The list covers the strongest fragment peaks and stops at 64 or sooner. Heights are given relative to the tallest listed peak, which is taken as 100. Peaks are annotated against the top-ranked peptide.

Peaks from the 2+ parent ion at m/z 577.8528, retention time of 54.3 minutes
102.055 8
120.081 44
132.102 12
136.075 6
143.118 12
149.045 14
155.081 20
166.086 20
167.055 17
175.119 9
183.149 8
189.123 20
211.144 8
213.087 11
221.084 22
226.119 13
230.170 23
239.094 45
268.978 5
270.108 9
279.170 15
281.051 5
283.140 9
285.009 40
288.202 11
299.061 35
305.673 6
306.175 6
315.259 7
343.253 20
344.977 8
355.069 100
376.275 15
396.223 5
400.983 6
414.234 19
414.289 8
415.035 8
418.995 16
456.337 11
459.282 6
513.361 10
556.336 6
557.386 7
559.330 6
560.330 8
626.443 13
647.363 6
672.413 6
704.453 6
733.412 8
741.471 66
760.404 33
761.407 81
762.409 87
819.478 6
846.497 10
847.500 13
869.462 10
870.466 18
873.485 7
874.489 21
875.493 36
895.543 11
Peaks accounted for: 132.102 y1 +I; 189.123 y2 +G; 414.234 y5 +PGA; 343.253 b1 +(+229.16)-I; 456.337 b2 +I; 513.361 b3 +G; 626.443 b4 +I; 741.471 b5 +D; 895.543 b7 +PG; 315.259 a1; 230.170 tag ion
Candidate: (+229.16)-IIGIDPGAGI (0.75); or (+229.16)-IIGIDPGAGL (0.20)
Mass alone cannot separate the I and L versions.
Precursor neutral mass: 1153.691 Da

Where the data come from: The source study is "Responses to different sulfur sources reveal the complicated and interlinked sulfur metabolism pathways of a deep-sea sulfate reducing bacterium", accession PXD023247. Source organism: Oceanidesulfovibrio marinus. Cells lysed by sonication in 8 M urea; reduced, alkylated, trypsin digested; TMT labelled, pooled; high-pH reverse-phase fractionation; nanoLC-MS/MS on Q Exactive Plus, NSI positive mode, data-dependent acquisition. Sample details: run type: fraction series; strain: CS1; material: cells. Digestion enzyme: trypsin. Tandem mass spectra were obtained on Q Exactive Plus by means of HCD fragmentation.